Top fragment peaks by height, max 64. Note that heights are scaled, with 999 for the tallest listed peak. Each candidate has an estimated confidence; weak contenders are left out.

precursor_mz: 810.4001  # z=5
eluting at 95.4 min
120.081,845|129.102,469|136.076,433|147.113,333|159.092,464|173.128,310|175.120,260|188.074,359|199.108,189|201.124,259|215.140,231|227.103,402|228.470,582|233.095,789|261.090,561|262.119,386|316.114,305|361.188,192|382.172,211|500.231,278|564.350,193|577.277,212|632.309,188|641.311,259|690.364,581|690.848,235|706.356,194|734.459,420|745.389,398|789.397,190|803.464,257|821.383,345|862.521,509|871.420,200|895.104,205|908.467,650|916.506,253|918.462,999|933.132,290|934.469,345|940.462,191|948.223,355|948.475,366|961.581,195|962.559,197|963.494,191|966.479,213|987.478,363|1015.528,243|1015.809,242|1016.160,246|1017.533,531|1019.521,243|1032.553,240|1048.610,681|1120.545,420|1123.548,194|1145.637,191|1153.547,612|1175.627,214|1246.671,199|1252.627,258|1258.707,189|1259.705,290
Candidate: VTWAHPEFGQVLASCSFDRTAAVWEEIVGESNDKLR
Probability: 90%
Modifications: none
Molecular formula: C180H271N49O56S
Mass error: +1.4 ppm
Intensity explained: 28%
Cleavages seen: 10 of 35
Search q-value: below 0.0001
From protein: Nucleoporin SEH1 (SEH1L, Q96EE3)
Position in protein: 63-98
Species: Homo sapiens
Observed mass: 4046.964 Da
Residues the ladder does not order: V1-T2, W3-E7, F8-Q10, S14-T20, A21-I27, G29-L35
Labelled peaks:
175.120  y1+ +R
918.462  y8+
1017.533  y9+ +V
908.467  y16++
871.420  y23+++
895.104  y24+++ +A
201.124  b2+ +VT
821.383  b7+
1153.547  b10+ +FGQ
577.277  b10++
1252.627  b11+ +V
173.128  a2+
120.081  imm(F)
159.092  imm(W)
Probable co-eluting peptide: SDGIKGLYQGFNVSVQGIIIYR (3+, m/z 809.77): y4+ 564.350, y6+ 734.459, y7+ 862.521, y8+ 961.581, b10+ 1019.521

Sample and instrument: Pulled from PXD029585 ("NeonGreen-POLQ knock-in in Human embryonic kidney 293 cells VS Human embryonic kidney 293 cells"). Biological source: Homo sapiens. Nuclear extracts (5 mg) immunoprecipitated with mNeonGreen-Trap magnetic agarose beads, on-bead trypsin/LysC digestion, C18 StageTip desalting; label-free nanoLC-MS/MS on Orbitrap Exploris 480. Recorded for this sample: strain: HEK-293T; material: nuclear extract; extract: mNeonGreen-Trap immunoprecipitation. Proteolysis: trypsin. The peptide ions were fragmented by HCD; the mass spectrometer was Orbitrap Exploris 480.